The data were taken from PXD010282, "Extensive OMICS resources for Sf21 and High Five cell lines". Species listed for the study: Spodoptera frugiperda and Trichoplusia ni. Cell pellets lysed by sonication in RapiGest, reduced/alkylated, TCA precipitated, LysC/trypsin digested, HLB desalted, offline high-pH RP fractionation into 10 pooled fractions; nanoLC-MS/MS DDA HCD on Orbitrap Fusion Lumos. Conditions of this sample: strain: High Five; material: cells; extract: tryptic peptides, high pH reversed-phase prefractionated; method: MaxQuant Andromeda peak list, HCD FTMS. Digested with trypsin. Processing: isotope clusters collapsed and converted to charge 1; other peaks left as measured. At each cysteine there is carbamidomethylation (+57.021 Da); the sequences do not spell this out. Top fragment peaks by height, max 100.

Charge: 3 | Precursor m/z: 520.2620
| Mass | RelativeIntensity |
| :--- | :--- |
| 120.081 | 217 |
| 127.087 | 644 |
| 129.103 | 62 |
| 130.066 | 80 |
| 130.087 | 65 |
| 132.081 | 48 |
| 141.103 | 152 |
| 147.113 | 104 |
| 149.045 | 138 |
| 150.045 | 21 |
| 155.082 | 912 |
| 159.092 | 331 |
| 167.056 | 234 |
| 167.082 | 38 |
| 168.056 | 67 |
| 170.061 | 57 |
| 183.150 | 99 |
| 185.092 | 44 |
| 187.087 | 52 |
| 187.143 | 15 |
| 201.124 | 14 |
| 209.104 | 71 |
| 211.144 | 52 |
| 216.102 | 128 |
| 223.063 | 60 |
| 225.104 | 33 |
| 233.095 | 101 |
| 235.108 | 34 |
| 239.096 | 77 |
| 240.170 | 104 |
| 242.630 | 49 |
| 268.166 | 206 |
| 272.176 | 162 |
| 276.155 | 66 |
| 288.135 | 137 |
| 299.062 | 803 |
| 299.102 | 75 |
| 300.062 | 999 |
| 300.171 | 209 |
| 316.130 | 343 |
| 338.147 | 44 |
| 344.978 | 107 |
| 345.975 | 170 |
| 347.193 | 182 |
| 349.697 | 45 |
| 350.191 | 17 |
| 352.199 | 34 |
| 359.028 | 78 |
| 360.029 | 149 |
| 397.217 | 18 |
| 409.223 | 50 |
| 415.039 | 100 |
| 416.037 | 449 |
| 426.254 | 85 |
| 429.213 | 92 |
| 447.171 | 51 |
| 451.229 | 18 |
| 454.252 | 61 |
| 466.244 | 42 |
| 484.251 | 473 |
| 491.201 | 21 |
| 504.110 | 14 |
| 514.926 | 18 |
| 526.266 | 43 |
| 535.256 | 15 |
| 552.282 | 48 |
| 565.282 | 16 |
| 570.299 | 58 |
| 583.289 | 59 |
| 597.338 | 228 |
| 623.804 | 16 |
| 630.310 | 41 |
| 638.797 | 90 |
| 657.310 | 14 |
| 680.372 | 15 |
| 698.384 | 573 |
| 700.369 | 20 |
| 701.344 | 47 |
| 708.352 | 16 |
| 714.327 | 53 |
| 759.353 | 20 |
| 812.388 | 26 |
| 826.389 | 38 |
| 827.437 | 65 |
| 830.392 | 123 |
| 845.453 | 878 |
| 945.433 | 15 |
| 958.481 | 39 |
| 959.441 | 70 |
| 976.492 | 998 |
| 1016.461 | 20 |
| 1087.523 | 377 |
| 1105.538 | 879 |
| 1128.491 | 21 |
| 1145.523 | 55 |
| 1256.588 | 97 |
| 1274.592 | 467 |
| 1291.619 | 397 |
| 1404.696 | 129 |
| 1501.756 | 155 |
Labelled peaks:
120.081	immonium F
127.087	a2
129.103	y1-H2O
130.087	y1-NH3
147.113	y1
155.082	b2
159.092	immonium W
183.150	int. PL-CO
209.104	int. HA
211.144	int. PL
240.170	a3
242.630	y4++
268.166	b3
272.176	int. LW-CO
276.155	y2
288.135	int. WE-CO
300.171	int. LW
316.130	int. WE
338.147	int. HAE
347.193	y3
349.697	y6++
352.199	int. TLH
429.213	int. LWE
447.171	int. WEM
451.229	int. LHAE
466.244	y4-H2O
484.251	y4
526.266	int. PLWE
565.282	b5-H2O
583.289	b5
597.338	y5
657.310	int. PLWEM
680.372	y6-H2O
698.384	y6
714.327	b6
827.437	y7-H2O
845.453	y7
958.481	y8-H2O
976.492	y8
1087.523	y9-H2O
1105.538	y9
1274.592	y10-NH3
1291.619	y10
1404.696	y11
1501.756	y12
Call: GPLWEMFTLHAEK (99%)
PTMs: none; Calculated mass: 1557.7650 Da; Precursor error: -0.5 ppm; Explained intensity: 65%; Bonds covered: 12 of 12; Protein's organism: Trichoplusia ni; Neutral mass: 1557.764 Da; Residues whose order the peaks leave open: none